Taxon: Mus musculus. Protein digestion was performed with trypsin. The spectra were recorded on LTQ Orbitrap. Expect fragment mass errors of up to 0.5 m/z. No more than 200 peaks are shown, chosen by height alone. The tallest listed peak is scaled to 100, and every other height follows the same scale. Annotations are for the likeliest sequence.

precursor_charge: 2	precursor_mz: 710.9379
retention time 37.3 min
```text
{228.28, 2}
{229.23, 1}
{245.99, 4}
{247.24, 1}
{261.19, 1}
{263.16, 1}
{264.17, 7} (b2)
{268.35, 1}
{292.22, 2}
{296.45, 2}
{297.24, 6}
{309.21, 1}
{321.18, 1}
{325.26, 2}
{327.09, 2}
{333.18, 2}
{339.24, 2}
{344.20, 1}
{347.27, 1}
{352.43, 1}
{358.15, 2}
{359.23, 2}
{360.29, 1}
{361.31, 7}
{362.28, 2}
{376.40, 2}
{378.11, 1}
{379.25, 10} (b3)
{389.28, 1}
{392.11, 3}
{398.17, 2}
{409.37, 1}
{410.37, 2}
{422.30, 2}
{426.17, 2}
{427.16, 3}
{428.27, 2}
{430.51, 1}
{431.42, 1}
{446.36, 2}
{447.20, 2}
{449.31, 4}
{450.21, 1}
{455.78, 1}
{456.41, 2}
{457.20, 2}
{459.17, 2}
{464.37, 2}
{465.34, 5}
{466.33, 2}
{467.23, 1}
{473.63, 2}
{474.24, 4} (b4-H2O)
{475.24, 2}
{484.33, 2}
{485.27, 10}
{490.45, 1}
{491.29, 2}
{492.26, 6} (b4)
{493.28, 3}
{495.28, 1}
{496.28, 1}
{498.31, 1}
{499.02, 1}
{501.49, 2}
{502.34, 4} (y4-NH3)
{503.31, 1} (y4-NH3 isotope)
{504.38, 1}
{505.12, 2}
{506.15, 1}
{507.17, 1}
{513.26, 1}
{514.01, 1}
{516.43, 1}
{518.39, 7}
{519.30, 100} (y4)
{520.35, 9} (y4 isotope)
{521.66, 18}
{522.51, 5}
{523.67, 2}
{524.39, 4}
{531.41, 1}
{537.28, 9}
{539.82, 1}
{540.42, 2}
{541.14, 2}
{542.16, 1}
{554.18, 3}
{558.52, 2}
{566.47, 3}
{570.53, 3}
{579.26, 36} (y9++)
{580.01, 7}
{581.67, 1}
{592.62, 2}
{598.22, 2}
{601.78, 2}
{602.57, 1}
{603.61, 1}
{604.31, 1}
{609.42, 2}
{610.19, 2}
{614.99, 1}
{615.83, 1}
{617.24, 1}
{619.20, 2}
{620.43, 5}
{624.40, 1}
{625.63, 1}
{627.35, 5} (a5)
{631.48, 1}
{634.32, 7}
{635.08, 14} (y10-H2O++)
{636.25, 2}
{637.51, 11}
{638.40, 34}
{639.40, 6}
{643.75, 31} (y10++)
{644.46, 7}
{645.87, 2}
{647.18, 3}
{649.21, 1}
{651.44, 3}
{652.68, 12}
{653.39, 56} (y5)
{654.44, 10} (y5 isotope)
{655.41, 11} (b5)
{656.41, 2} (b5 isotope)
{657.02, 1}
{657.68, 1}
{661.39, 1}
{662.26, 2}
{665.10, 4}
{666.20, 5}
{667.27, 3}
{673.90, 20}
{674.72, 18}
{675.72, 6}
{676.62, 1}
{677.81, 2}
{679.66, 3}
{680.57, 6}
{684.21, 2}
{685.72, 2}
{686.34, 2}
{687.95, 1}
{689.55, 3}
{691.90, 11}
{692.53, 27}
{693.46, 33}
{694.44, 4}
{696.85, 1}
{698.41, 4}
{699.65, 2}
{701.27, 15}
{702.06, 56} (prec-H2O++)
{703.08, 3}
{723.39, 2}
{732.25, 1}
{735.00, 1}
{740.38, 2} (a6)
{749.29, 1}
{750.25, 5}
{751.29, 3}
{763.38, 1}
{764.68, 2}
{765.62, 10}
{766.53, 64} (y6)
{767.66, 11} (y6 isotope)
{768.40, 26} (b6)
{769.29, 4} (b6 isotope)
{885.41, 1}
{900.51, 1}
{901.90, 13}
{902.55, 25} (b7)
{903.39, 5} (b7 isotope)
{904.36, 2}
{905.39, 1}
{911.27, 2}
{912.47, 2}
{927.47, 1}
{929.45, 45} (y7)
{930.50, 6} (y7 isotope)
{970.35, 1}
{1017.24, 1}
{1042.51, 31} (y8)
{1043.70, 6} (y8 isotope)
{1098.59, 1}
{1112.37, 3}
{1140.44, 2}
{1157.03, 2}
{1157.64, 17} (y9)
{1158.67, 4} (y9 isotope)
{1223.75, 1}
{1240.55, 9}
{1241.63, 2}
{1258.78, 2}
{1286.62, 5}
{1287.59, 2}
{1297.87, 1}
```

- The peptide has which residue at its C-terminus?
  It is arginine (R).

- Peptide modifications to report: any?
  Yes, report a heavy SILAC label on K1, a heavy SILAC label on K7 and a heavy SILAC label on R11.

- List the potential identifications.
  K(+6.02)EDLYLK(+6.02)PIQR(+6.02) (99%)

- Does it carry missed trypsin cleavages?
  None.

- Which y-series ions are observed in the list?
  y4, y5, y6, y7, y8, y9 and y10.

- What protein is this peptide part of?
  Elongation factor 2 (Eef2, P58252), residues 439 to 449.